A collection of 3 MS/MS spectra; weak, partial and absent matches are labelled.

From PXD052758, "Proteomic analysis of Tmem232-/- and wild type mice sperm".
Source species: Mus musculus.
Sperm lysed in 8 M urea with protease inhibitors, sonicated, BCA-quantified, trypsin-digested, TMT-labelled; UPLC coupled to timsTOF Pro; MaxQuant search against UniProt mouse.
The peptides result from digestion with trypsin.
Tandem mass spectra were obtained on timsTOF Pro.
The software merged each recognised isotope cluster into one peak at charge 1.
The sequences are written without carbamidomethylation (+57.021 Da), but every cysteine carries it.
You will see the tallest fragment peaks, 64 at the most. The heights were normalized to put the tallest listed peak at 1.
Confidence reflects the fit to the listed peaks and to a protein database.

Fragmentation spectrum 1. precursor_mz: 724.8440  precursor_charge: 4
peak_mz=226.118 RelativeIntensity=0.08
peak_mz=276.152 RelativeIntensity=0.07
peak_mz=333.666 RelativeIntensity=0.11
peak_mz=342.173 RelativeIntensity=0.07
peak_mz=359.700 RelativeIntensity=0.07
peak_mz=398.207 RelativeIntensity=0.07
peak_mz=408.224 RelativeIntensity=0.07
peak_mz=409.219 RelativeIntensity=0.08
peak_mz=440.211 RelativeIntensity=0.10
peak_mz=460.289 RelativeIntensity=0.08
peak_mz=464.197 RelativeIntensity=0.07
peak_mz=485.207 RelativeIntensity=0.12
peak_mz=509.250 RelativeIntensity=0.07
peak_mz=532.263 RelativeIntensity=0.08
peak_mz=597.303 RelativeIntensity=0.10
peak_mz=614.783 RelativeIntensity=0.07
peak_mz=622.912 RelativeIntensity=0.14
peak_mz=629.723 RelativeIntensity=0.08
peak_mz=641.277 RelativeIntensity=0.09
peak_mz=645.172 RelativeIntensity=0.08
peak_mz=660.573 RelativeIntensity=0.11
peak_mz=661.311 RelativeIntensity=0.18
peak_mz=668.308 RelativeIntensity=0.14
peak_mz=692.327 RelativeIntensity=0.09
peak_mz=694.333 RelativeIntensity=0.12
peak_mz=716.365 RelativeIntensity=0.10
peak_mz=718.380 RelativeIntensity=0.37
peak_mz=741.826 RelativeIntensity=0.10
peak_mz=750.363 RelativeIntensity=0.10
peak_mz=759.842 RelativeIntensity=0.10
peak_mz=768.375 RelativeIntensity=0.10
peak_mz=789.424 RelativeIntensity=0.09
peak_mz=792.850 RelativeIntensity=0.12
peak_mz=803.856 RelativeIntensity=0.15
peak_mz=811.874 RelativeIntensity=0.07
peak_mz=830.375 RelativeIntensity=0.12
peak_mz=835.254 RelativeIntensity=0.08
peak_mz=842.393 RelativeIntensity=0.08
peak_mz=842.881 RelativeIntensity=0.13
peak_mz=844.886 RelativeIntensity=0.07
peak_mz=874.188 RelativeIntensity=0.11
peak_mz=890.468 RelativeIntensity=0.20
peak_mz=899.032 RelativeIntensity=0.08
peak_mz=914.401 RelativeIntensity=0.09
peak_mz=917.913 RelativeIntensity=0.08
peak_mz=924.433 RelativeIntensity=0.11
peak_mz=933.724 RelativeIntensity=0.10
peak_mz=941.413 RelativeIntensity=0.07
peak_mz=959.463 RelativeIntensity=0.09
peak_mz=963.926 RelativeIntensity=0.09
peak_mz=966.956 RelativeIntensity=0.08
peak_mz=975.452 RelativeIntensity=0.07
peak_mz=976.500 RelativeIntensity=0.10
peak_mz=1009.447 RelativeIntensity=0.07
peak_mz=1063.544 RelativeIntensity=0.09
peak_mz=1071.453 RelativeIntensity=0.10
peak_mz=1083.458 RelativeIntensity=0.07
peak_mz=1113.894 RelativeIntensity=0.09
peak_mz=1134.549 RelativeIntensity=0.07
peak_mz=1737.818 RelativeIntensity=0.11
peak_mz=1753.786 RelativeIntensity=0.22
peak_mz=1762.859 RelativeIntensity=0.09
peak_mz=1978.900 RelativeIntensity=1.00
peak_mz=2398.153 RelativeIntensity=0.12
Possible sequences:
1) APAPAAPAAAEPQAEAPAAAASSEQSVAVKE plus a calcium ion in place of two protons (+37.947 Da), site not determined (confidence 40%)
2) anything else (confidence 60%)
Identified fragments:
peak_mz=226.118 RelativeIntensity=0.08 ion=unknown
peak_mz=276.152 RelativeIntensity=0.07 ion=y2
peak_mz=333.666 RelativeIntensity=0.11 ion=unknown
peak_mz=342.173 RelativeIntensity=0.07 ion=unknown
peak_mz=359.700 RelativeIntensity=0.07 ion=unknown
peak_mz=398.207 RelativeIntensity=0.07 ion=unknown
peak_mz=408.224 RelativeIntensity=0.07 ion=b5
peak_mz=409.219 RelativeIntensity=0.08 ion=unknown
peak_mz=440.211 RelativeIntensity=0.10 ion=internal PAAAE
peak_mz=460.289 RelativeIntensity=0.08 ion=unknown
peak_mz=464.197 RelativeIntensity=0.07 ion=unknown
peak_mz=485.207 RelativeIntensity=0.12 ion=unknown
peak_mz=509.250 RelativeIntensity=0.07 ion=unknown
peak_mz=532.263 RelativeIntensity=0.08 ion=y10²⁺
peak_mz=597.303 RelativeIntensity=0.10 ion=unknown
peak_mz=614.783 RelativeIntensity=0.07 ion=unknown
peak_mz=622.912 RelativeIntensity=0.14 ion=unknown
peak_mz=629.723 RelativeIntensity=0.08 ion=unknown
peak_mz=641.277 RelativeIntensity=0.09 ion=unknown
peak_mz=645.172 RelativeIntensity=0.08 ion=unknown
peak_mz=660.573 RelativeIntensity=0.11 ion=unknown
peak_mz=661.311 RelativeIntensity=0.18 ion=unknown
peak_mz=668.308 RelativeIntensity=0.14 ion=unknown
peak_mz=692.327 RelativeIntensity=0.09 ion=unknown
peak_mz=694.333 RelativeIntensity=0.12 ion=unknown
peak_mz=716.365 RelativeIntensity=0.10 ion=unknown
peak_mz=718.380 RelativeIntensity=0.37 ion=b9
peak_mz=741.826 RelativeIntensity=0.10 ion=unknown
peak_mz=750.363 RelativeIntensity=0.10 ion=unknown
peak_mz=759.842 RelativeIntensity=0.10 ion=unknown
peak_mz=768.375 RelativeIntensity=0.10 ion=unknown
peak_mz=789.424 RelativeIntensity=0.09 ion=b10
peak_mz=792.850 RelativeIntensity=0.12 ion=unknown
peak_mz=803.856 RelativeIntensity=0.15 ion=unknown
peak_mz=811.874 RelativeIntensity=0.07 ion=unknown
peak_mz=830.375 RelativeIntensity=0.12 ion=unknown
peak_mz=835.254 RelativeIntensity=0.08 ion=unknown
peak_mz=842.393 RelativeIntensity=0.08 ion=unknown
peak_mz=842.881 RelativeIntensity=0.13 ion=unknown
peak_mz=844.886 RelativeIntensity=0.07 ion=unknown
peak_mz=874.188 RelativeIntensity=0.11 ion=unknown
peak_mz=890.468 RelativeIntensity=0.20 ion=unknown
peak_mz=899.032 RelativeIntensity=0.08 ion=unknown
peak_mz=914.401 RelativeIntensity=0.09 ion=unknown
peak_mz=917.913 RelativeIntensity=0.08 ion=unknown
peak_mz=924.433 RelativeIntensity=0.11 ion=unknown
peak_mz=933.724 RelativeIntensity=0.10 ion=unknown
peak_mz=941.413 RelativeIntensity=0.07 ion=y19²⁺
peak_mz=959.463 RelativeIntensity=0.09 ion=y9-NH3
peak_mz=963.926 RelativeIntensity=0.09 ion=unknown
peak_mz=966.956 RelativeIntensity=0.08 ion=unknown
peak_mz=975.452 RelativeIntensity=0.07 ion=unknown
peak_mz=976.500 RelativeIntensity=0.10 ion=y9
peak_mz=1009.447 RelativeIntensity=0.07 ion=unknown
peak_mz=1063.544 RelativeIntensity=0.09 ion=y10
peak_mz=1071.453 RelativeIntensity=0.10 ion=unknown
peak_mz=1083.458 RelativeIntensity=0.07 ion=unknown
peak_mz=1113.894 RelativeIntensity=0.09 ion=unknown
peak_mz=1134.549 RelativeIntensity=0.07 ion=y11
peak_mz=1737.818 RelativeIntensity=0.11 ion=unknown
peak_mz=1753.786 RelativeIntensity=0.22 ion=y18
peak_mz=1762.859 RelativeIntensity=0.09 ion=unknown
peak_mz=1978.900 RelativeIntensity=1.00 ion=y20
peak_mz=2398.153 RelativeIntensity=0.12 ion=unknown

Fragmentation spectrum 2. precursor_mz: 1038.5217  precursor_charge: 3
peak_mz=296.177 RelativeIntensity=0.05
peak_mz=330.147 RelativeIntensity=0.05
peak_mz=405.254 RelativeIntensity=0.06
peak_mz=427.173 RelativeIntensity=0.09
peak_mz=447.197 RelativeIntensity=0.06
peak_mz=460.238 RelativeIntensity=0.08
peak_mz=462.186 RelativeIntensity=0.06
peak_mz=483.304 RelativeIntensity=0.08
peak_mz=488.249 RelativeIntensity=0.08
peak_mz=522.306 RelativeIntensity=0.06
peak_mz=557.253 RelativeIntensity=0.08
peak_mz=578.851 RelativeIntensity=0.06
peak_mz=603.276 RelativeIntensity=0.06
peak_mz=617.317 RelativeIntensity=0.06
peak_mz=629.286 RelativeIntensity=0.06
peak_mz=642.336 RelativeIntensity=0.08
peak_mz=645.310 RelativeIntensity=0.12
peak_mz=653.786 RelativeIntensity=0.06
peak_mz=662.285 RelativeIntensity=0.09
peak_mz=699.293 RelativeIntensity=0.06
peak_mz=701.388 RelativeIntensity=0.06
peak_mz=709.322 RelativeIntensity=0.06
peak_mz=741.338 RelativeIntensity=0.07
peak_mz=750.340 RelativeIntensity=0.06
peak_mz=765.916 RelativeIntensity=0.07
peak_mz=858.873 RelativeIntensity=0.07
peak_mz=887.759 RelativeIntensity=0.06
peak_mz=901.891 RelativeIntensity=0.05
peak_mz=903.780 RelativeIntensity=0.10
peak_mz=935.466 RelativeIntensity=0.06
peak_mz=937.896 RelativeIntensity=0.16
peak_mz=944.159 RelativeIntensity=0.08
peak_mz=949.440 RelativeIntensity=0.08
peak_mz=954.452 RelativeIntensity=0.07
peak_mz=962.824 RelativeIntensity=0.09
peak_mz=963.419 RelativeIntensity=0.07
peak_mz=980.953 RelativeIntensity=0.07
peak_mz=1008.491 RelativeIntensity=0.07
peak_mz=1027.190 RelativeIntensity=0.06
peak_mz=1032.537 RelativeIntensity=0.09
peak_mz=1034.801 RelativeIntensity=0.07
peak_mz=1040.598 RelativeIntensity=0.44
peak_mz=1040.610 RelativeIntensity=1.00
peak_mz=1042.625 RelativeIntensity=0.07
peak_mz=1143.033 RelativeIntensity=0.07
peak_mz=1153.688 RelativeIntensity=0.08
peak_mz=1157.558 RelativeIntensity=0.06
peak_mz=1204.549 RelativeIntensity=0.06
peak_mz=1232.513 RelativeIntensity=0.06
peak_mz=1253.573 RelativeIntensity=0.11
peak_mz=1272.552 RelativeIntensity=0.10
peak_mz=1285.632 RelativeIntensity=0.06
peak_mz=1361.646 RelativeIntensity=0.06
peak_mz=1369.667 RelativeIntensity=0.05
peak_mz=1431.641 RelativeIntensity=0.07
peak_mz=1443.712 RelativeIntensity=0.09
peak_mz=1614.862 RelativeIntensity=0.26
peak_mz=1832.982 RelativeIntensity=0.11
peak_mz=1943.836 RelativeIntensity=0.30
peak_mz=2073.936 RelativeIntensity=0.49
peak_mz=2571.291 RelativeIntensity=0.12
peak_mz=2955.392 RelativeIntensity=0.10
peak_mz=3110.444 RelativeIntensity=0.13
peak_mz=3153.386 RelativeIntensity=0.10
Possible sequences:
1) EVESVTPEHCIFASN(+0.98)TSALPINQIAAVSK (confidence 85%)
2) anything else (confidence 15%)
Molecular formula: C135H217N35O47S
Protein match: Trifunctional enzyme subunit alpha, mitochondrial (Hadha, Q8BMS1)
Identified fragments:
peak_mz=296.177 RelativeIntensity=0.05 ion=unknown
peak_mz=330.147 RelativeIntensity=0.05 ion=unknown
peak_mz=405.254 RelativeIntensity=0.06 ion=unknown
peak_mz=427.173 RelativeIntensity=0.09 ion=unknown
peak_mz=447.197 RelativeIntensity=0.06 ion=unknown
peak_mz=460.238 RelativeIntensity=0.08 ion=unknown
peak_mz=462.186 RelativeIntensity=0.06 ion=unknown
peak_mz=483.304 RelativeIntensity=0.08 ion=unknown
peak_mz=488.249 RelativeIntensity=0.08 ion=unknown
peak_mz=522.306 RelativeIntensity=0.06 ion=unknown
peak_mz=557.253 RelativeIntensity=0.08 ion=unknown
peak_mz=578.851 RelativeIntensity=0.06 ion=unknown
peak_mz=603.276 RelativeIntensity=0.06 ion=unknown
peak_mz=617.317 RelativeIntensity=0.06 ion=unknown
peak_mz=629.286 RelativeIntensity=0.06 ion=unknown
peak_mz=642.336 RelativeIntensity=0.08 ion=unknown
peak_mz=645.310 RelativeIntensity=0.12 ion=b6
peak_mz=653.786 RelativeIntensity=0.06 ion=unknown
peak_mz=662.285 RelativeIntensity=0.09 ion=unknown
peak_mz=699.293 RelativeIntensity=0.06 ion=unknown
peak_mz=701.388 RelativeIntensity=0.06 ion=unknown
peak_mz=709.322 RelativeIntensity=0.06 ion=unknown
peak_mz=741.338 RelativeIntensity=0.07 ion=b13-H2O²⁺
peak_mz=750.340 RelativeIntensity=0.06 ion=b13²⁺
peak_mz=765.916 RelativeIntensity=0.07 ion=unknown
peak_mz=858.873 RelativeIntensity=0.07 ion=unknown
peak_mz=887.759 RelativeIntensity=0.06 ion=unknown
peak_mz=901.891 RelativeIntensity=0.05 ion=b16²⁺
peak_mz=903.780 RelativeIntensity=0.10 ion=unknown
peak_mz=935.466 RelativeIntensity=0.06 ion=unknown
peak_mz=937.896 RelativeIntensity=0.16 ion=unknown
peak_mz=944.159 RelativeIntensity=0.08 ion=unknown
peak_mz=949.440 RelativeIntensity=0.08 ion=unknown
peak_mz=954.452 RelativeIntensity=0.07 ion=unknown
peak_mz=962.824 RelativeIntensity=0.09 ion=unknown
peak_mz=963.419 RelativeIntensity=0.07 ion=unknown
peak_mz=980.953 RelativeIntensity=0.07 ion=unknown
peak_mz=1008.491 RelativeIntensity=0.07 ion=unknown
peak_mz=1027.190 RelativeIntensity=0.06 ion=unknown
peak_mz=1032.537 RelativeIntensity=0.09 ion=unknown
peak_mz=1034.801 RelativeIntensity=0.07 ion=unknown
peak_mz=1040.598 RelativeIntensity=0.44 ion=unknown
peak_mz=1040.610 RelativeIntensity=1.00 ion=y10
peak_mz=1042.625 RelativeIntensity=0.07 ion=unknown
peak_mz=1143.033 RelativeIntensity=0.07 ion=unknown
peak_mz=1153.688 RelativeIntensity=0.08 ion=y11
peak_mz=1157.558 RelativeIntensity=0.06 ion=unknown
peak_mz=1204.549 RelativeIntensity=0.06 ion=unknown
peak_mz=1232.513 RelativeIntensity=0.06 ion=unknown
peak_mz=1253.573 RelativeIntensity=0.11 ion=unknown
peak_mz=1272.552 RelativeIntensity=0.10 ion=unknown
peak_mz=1285.632 RelativeIntensity=0.06 ion=y24²⁺
peak_mz=1361.646 RelativeIntensity=0.06 ion=unknown
peak_mz=1369.667 RelativeIntensity=0.05 ion=unknown
peak_mz=1431.641 RelativeIntensity=0.07 ion=unknown
peak_mz=1443.712 RelativeIntensity=0.09 ion=unknown
peak_mz=1614.862 RelativeIntensity=0.26 ion=y16
peak_mz=1832.982 RelativeIntensity=0.11 ion=y18
peak_mz=1943.836 RelativeIntensity=0.30 ion=b18-NH3
peak_mz=2073.936 RelativeIntensity=0.49 ion=b19
peak_mz=2571.291 RelativeIntensity=0.12 ion=unknown
peak_mz=2955.392 RelativeIntensity=0.10 ion=unknown
peak_mz=3110.444 RelativeIntensity=0.13 ion=unknown
peak_mz=3153.386 RelativeIntensity=0.10 ion=unknown

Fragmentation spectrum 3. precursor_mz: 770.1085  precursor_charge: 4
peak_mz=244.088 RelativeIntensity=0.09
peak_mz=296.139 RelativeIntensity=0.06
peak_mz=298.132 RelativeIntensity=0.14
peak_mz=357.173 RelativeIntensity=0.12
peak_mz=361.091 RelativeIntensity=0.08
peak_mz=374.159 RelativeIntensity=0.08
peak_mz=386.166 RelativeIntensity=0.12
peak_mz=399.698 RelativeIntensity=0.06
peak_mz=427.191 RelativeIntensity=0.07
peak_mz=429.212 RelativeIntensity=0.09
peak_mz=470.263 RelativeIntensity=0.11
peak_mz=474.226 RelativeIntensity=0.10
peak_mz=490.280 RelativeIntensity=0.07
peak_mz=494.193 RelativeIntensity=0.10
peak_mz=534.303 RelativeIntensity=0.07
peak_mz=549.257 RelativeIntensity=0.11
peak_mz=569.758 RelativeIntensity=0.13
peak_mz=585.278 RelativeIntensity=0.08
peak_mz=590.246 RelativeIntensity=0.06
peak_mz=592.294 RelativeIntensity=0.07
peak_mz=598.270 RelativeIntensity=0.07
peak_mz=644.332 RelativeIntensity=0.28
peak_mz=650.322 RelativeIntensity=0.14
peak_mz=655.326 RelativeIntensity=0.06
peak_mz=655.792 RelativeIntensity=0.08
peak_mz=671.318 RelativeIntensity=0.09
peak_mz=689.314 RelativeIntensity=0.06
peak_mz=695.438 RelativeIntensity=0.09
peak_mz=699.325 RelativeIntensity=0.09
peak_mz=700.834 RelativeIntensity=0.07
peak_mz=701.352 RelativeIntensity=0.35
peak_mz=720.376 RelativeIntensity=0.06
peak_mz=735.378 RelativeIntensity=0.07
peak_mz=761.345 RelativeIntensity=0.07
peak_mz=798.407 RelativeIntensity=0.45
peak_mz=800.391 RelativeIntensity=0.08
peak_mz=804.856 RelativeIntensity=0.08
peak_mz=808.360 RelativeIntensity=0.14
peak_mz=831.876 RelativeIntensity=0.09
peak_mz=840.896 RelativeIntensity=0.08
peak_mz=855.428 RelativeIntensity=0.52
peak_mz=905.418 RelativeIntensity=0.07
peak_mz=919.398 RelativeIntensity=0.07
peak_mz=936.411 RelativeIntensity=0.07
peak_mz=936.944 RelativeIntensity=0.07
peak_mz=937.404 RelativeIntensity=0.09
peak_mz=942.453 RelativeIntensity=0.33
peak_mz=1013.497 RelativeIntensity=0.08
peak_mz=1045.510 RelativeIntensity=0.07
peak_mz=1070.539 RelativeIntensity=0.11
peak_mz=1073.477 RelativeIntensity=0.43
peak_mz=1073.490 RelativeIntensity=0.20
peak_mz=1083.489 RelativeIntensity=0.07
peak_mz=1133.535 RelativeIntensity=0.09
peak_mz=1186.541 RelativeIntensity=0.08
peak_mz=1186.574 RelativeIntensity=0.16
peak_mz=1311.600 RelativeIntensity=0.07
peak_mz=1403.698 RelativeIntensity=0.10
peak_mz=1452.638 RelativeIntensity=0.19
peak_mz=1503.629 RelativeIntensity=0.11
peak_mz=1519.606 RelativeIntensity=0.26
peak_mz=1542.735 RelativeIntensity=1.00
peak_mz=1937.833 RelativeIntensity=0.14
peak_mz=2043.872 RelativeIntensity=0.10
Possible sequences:
1) GP(+15.99)SGAP(+15.99)GPDGNKGEAGAVGAP(+15.99)GSAGASGPGGLP(+15.99)GER (confidence 35%)
2) anything else (confidence 65%)
Identified fragments:
peak_mz=244.088 RelativeIntensity=0.09 ion=unknown
peak_mz=296.139 RelativeIntensity=0.06 ion=unknown
peak_mz=298.132 RelativeIntensity=0.14 ion=unknown
peak_mz=357.173 RelativeIntensity=0.12 ion=unknown
peak_mz=361.091 RelativeIntensity=0.08 ion=unknown
peak_mz=374.159 RelativeIntensity=0.08 ion=unknown
peak_mz=386.166 RelativeIntensity=0.12 ion=b5
peak_mz=399.698 RelativeIntensity=0.06 ion=unknown
peak_mz=427.191 RelativeIntensity=0.07 ion=unknown
peak_mz=429.212 RelativeIntensity=0.09 ion=unknown
peak_mz=470.263 RelativeIntensity=0.11 ion=unknown
peak_mz=474.226 RelativeIntensity=0.10 ion=y4
peak_mz=490.280 RelativeIntensity=0.07 ion=unknown
peak_mz=494.193 RelativeIntensity=0.10 ion=unknown
peak_mz=534.303 RelativeIntensity=0.07 ion=unknown
peak_mz=549.257 RelativeIntensity=0.11 ion=unknown
peak_mz=569.758 RelativeIntensity=0.13 ion=unknown
peak_mz=585.278 RelativeIntensity=0.08 ion=unknown
peak_mz=590.246 RelativeIntensity=0.06 ion=unknown
peak_mz=592.294 RelativeIntensity=0.07 ion=unknown
peak_mz=598.270 RelativeIntensity=0.07 ion=unknown
peak_mz=644.332 RelativeIntensity=0.28 ion=y6
peak_mz=650.322 RelativeIntensity=0.14 ion=unknown
peak_mz=655.326 RelativeIntensity=0.06 ion=unknown
peak_mz=655.792 RelativeIntensity=0.08 ion=unknown
peak_mz=671.318 RelativeIntensity=0.09 ion=unknown
peak_mz=689.314 RelativeIntensity=0.06 ion=unknown
peak_mz=695.438 RelativeIntensity=0.09 ion=unknown
peak_mz=699.325 RelativeIntensity=0.09 ion=unknown
peak_mz=700.834 RelativeIntensity=0.07 ion=unknown
peak_mz=701.352 RelativeIntensity=0.35 ion=y7
peak_mz=720.376 RelativeIntensity=0.06 ion=unknown
peak_mz=735.378 RelativeIntensity=0.07 ion=unknown
peak_mz=761.345 RelativeIntensity=0.07 ion=unknown
peak_mz=798.407 RelativeIntensity=0.45 ion=y8
peak_mz=800.391 RelativeIntensity=0.08 ion=unknown
peak_mz=804.856 RelativeIntensity=0.08 ion=b19²⁺
peak_mz=808.360 RelativeIntensity=0.14 ion=unknown
peak_mz=831.876 RelativeIntensity=0.09 ion=b20-NH3²⁺
peak_mz=840.896 RelativeIntensity=0.08 ion=unknown
peak_mz=855.428 RelativeIntensity=0.52 ion=y9
peak_mz=905.418 RelativeIntensity=0.07 ion=unknown
peak_mz=919.398 RelativeIntensity=0.07 ion=unknown
peak_mz=936.411 RelativeIntensity=0.07 ion=unknown
peak_mz=936.944 RelativeIntensity=0.07 ion=unknown
peak_mz=937.404 RelativeIntensity=0.09 ion=unknown
peak_mz=942.453 RelativeIntensity=0.33 ion=y10
peak_mz=1013.497 RelativeIntensity=0.08 ion=y11
peak_mz=1045.510 RelativeIntensity=0.07 ion=unknown
peak_mz=1070.539 RelativeIntensity=0.11 ion=y12
peak_mz=1073.477 RelativeIntensity=0.43 ion=unknown
peak_mz=1073.490 RelativeIntensity=0.20 ion=unknown
peak_mz=1083.489 RelativeIntensity=0.07 ion=unknown
peak_mz=1133.535 RelativeIntensity=0.09 ion=unknown
peak_mz=1186.541 RelativeIntensity=0.08 ion=unknown
peak_mz=1186.574 RelativeIntensity=0.16 ion=unknown
peak_mz=1311.600 RelativeIntensity=0.07 ion=unknown
peak_mz=1403.698 RelativeIntensity=0.10 ion=unknown
peak_mz=1452.638 RelativeIntensity=0.19 ion=b17
peak_mz=1503.629 RelativeIntensity=0.11 ion=unknown
peak_mz=1519.606 RelativeIntensity=0.26 ion=unknown
peak_mz=1542.735 RelativeIntensity=1.00 ion=unknown
peak_mz=1937.833 RelativeIntensity=0.14 ion=unknown
peak_mz=2043.872 RelativeIntensity=0.10 ion=unknown